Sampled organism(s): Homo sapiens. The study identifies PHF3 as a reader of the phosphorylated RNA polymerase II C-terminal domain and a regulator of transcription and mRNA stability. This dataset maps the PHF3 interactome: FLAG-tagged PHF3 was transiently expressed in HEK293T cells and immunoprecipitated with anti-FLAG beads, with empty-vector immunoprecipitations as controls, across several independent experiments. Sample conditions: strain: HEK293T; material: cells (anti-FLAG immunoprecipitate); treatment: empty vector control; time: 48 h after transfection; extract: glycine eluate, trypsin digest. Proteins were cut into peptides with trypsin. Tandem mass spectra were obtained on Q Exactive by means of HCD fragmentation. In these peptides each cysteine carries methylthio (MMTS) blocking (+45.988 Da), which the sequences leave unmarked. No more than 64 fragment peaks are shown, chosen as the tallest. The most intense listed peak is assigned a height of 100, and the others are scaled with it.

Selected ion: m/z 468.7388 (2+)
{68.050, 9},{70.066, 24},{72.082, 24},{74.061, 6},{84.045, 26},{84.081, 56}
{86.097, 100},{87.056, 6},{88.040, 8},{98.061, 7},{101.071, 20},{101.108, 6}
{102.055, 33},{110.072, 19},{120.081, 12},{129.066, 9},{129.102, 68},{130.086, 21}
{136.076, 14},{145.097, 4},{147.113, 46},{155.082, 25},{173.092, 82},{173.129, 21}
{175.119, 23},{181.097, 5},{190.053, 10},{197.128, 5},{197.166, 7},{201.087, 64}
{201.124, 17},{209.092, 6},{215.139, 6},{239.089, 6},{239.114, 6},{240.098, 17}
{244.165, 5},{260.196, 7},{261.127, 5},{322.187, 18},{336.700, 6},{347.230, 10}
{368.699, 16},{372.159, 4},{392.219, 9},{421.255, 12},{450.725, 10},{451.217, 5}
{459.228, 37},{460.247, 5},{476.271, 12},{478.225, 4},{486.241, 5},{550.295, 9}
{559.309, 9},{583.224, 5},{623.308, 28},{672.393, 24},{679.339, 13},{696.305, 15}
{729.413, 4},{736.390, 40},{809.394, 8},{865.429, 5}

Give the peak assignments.
84.045 immonium E-H2O
84.081 immonium K-NH3
86.097 immonium L/I
101.108 immonium K
102.055 immonium E
129.102 y1-H2O
130.086 y1-NH3
147.113 y1
173.092 a2
201.087 b2
260.196 y2
336.700 y6-CH4SO²⁺
347.230 y3
368.699 y6²⁺
476.271 y4
559.309 y5-CH4SO
623.308 y5
672.393 y6-CH4SO
736.390 y6
865.429 y7

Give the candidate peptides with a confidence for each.
1. AEIM(ox)ESIK (very strong, 99%)

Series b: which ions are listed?
b2.

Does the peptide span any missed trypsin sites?
None.

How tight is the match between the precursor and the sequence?
Calculated m/z: 468.7390; error: -0.4 ppm.